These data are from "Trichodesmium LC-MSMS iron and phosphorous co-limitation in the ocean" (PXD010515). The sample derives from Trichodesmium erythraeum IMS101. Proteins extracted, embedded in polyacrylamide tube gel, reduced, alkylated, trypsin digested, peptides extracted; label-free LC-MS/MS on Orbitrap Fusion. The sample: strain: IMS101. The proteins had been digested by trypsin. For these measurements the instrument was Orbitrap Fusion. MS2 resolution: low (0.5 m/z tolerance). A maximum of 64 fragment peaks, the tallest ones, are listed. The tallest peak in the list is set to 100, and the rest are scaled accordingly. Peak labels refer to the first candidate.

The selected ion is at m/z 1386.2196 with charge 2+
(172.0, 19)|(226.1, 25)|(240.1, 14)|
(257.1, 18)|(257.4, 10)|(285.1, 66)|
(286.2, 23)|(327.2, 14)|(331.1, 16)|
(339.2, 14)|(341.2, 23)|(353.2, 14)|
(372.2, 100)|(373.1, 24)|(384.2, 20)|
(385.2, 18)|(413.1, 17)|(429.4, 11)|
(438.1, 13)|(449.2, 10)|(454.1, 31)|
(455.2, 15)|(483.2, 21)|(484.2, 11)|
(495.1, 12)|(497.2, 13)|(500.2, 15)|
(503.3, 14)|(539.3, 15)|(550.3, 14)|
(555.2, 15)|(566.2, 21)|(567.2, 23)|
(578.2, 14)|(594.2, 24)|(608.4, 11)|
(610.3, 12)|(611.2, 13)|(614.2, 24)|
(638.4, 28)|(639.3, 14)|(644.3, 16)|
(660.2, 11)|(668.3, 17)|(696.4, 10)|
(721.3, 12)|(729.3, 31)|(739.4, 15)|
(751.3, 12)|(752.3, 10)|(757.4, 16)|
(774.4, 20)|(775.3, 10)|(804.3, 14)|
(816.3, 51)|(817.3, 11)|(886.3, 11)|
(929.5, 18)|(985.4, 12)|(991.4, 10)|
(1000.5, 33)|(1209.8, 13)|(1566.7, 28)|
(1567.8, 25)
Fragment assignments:
372.2 → y3 +PQK
614.2 → y5 +LE
729.3 → y6 +D
816.3 → y7 +S
929.5 → y8 +I
1000.5 → y9 +A
1566.7 → y14
172.0 → b2 +GN
285.1 → b3 +I
384.2 → b4 +V
497.2 → b5 +L
611.2 → b6 +N
774.4 → b7 +Y
991.4 → b9 +C(cam)G
483.2 → y4-H2O
594.2 → b6-NH3
757.4 → b7-NH3
257.1 → a3 or y2-H2O
373.1 → y3 iso1
775.3 → b7 iso1
817.3 → y7 iso1
1567.8 → y14 iso1
Possible sequences:
* GNIVLNYC(cam)GITPQDLIAISDLEPQK - 0.99
Modified residues: carbamidomethylation on C8
Monoisotopic mass: 2770.4211 Da
Error: +1.3 ppm
Explained intensity: 48%
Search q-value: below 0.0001
Protein match: C-methyltransferase (Tery_2265, Q112T1)
Organism: Trichodesmium erythraeum
Observed mass: 2770.425 Da